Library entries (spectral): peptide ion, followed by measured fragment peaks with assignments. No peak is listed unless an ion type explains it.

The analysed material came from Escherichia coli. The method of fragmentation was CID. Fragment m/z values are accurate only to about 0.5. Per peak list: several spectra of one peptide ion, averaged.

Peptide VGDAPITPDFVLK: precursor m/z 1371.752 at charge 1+
```text
Mz:1100.40 | intensity:100.0 | ann:y10+
Mz:1101.50 | intensity:54.0 | ann:y10+ isotope
Mz:718.30 | intensity:39.6 | ann:y6+
Mz:1353.40 | intensity:38.3 | ann:p-H2O+
Mz:1029.30 | intensity:33.8 | ann:y9+
Mz:819.40 | intensity:16.0 | ann:y7+
Mz:1030.40 | intensity:14.2 | ann:y9+ isotope
Mz:506.30 | intensity:14.0 | ann:y4+
Mz:1225.50 | intensity:14.0 | ann:b12+
Mz:719.30 | intensity:12.0 | ann:y6+ isotope
Mz:1215.60 | intensity:11.4 | ann:y11+
Mz:1082.60 | intensity:8.9 | ann:y10-H2O+
Mz:1226.50 | intensity:8.8 | ann:b12+ isotope
Mz:801.20 | intensity:8.6 | ann:y7-H2O+
Mz:1083.40 | intensity:6.6 | ann:y10-H2O+ isotope
Mz:1216.70 | intensity:5.7 | ann:y11+ isotope
Mz:820.40 | intensity:3.4 | ann:y7+ isotope
```
Estimated confidence: 99%

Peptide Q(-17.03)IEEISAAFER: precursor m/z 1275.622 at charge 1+
```text
Mz:793.30 | intensity:100.0 | ann:y7+
Mz:1257.40 | intensity:99.6 | ann:p-H2O+
Mz:922.30 | intensity:84.1 | ann:y8+
Mz:483.00 | intensity:31.6 | ann:b4+
Mz:736.10 | intensity:31.0 | ann:b7-H2O+
Mz:596.10 | intensity:28.9 | ann:b5+
Mz:923.40 | intensity:28.5 | ann:y8+ isotope
Mz:794.40 | intensity:28.3 | ann:y7+ isotope
Mz:665.10 | intensity:23.4 | ann:b6-H2O+
Mz:904.30 | intensity:18.3 | ann:y8-H2O+
Mz:680.30 | intensity:11.8 | ann:y6+
Mz:593.20 | intensity:10.7 | ann:y5+
Mz:683.20 | intensity:9.2 | ann:b6+
Mz:568.10 | intensity:9.0 | ann:a5+
Mz:522.20 | intensity:8.8 | ann:y4+
Mz:905.40 | intensity:8.5 | ann:y8-H2O+ isotope
Mz:737.20 | intensity:7.5 | ann:b7-H2O+ isotope
Mz:1051.40 | intensity:6.7 | ann:y9+
Mz:597.20 | intensity:6.4 | ann:b5+ isotope
Mz:666.20 | intensity:5.0 | ann:b6-H2O+ isotope
Mz:484.10 | intensity:4.9 | ann:b4+ isotope
Mz:1052.50 | intensity:2.7 | ann:y9+ isotope
Mz:681.30 | intensity:2.6 | ann:y6+ isotope
Mz:523.30 | intensity:2.1 | ann:y4+ isotope
Mz:594.30 | intensity:2.1 | ann:y5+ isotope
Mz:684.30 | intensity:2.0 | ann:b6+ isotope
```
Estimated confidence: 99%

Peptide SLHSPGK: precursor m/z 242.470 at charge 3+
```text
Mz:236.60 | intensity:100.0 | ann:p-H2O+++
Mz:263.20 | intensity:19.7 | ann:y5++
Mz:319.80 | intensity:18.9 | ann:y6++
Mz:194.70 | intensity:5.7 | ann:y4++
Mz:213.30 | intensity:5.6 | ann:b4++
Mz:301.20 | intensity:4.7 | ann:y3+
Mz:338.20 | intensity:2.6 | ann:b3+
Mz:201.10 | intensity:2.2 | ann:b2+
Mz:388.20 | intensity:1.2 | ann:y4+
```
Estimated confidence: 99%

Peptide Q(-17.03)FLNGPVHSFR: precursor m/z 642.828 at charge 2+
```text
Mz:634.10 | intensity:100.0 | ann:p-H2O++
Mz:546.30 | intensity:26.4 | ann:y4+
Mz:799.30 | intensity:23.3 | ann:y7+
Mz:409.20 | intensity:23.1 | ann:y3+
Mz:543.10 | intensity:15.9 | ann:b5+
Mz:742.30 | intensity:15.4 | ann:y6+
Mz:457.30 | intensity:13.7 | ann:y8++
Mz:876.30 | intensity:10.4 | ann:b8+
Mz:547.30 | intensity:7.1 | ann:y4+ isotope
Mz:400.30 | intensity:5.9 | ann:y7++
Mz:963.30 | intensity:5.3 | ann:b9+
Mz:913.40 | intensity:4.6 | ann:y8+
Mz:877.30 | intensity:4.2 | ann:b8+ isotope
Mz:410.30 | intensity:3.7 | ann:y3+ isotope
Mz:721.30 | intensity:3.2 | ann:b7-H2O+
Mz:1110.50 | intensity:3.0 | ann:b10+
Mz:528.30 | intensity:3.0 | ann:y4-H2O+
Mz:848.40 | intensity:2.5 | ann:a8+
Mz:859.40 | intensity:2.3 | ann:b8-NH3+
Mz:525.20 | intensity:2.0 | ann:b5-H2O+
Mz:964.40 | intensity:1.8 | ann:b9+ isotope
Mz:914.40 | intensity:1.7 | ann:y8+ isotope
Mz:1111.40 | intensity:1.2 | ann:b10+ isotope
```
Estimated confidence: 99%